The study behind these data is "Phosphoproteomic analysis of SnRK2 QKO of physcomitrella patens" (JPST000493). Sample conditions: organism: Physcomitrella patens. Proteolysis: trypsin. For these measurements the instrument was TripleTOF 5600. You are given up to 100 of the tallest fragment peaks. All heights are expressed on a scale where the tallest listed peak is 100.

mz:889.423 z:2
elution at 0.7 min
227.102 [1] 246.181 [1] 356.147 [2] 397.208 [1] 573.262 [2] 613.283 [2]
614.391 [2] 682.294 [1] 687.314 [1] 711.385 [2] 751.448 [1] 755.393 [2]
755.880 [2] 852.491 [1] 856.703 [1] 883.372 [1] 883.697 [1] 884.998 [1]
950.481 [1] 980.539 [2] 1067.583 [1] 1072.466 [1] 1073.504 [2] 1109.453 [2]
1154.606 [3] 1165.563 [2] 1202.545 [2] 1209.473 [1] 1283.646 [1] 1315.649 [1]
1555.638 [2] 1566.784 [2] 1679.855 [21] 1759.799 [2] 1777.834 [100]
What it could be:
#1 LGPEESSGATHVS(ph)TVVK, probability 60%
#2 LGPEESSGATHVST(ph)VVK, probability 25%
Neutral mass: 1776.831 Da
Fragment matches, assuming the first:
* 246.181 = y2
* 950.481 = y8
* 397.208 = b4
* 613.283 = b6
* 1165.563 = b12
* 614.391 = y6-H3PO4
* 751.448 = y7-H3PO4
* 852.491 = y8-H3PO4
* 980.539 = y10-H3PO4
* 1067.583 = y11-H3PO4
* 1154.606 = y12-H3PO4
* 1283.646 = y13-H3PO4
* 755.393 = y15-H3PO4^2
* 1566.784 = y16-H3PO4
* 682.294 = b7-H2O
* 1777.834 = precursor